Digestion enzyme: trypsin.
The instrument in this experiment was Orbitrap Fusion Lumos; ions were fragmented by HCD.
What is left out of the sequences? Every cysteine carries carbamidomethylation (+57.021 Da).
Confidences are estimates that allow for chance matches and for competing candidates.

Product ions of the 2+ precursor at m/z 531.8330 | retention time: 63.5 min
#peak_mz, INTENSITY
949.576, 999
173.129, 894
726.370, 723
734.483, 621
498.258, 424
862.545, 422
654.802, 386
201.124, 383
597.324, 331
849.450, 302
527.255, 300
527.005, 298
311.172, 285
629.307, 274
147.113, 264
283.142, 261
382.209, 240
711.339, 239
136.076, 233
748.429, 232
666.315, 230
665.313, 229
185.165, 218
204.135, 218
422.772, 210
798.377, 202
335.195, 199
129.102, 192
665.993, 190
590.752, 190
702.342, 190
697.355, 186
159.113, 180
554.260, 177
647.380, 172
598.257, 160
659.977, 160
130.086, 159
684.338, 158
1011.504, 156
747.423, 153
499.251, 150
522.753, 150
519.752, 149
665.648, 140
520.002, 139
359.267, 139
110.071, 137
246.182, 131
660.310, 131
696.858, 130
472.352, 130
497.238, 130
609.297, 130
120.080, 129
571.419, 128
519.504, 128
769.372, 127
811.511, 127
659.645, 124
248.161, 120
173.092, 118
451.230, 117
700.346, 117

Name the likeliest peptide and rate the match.
ISQYVLIVK
Estimated probability: 0.99
Alternative assignments: none

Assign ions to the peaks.
129.102 = y1-H2O, 130.086 = y1-NH3, 136.076 = immonium Y, 147.113 = y1, 173.129 = a2, 201.124 = b2, 246.182 = y2, 311.172 = b3-H2O, 359.267 = y3, 472.352 = y4, 571.419 = y5, 734.483 = y6, 862.545 = y7, 949.576 = y8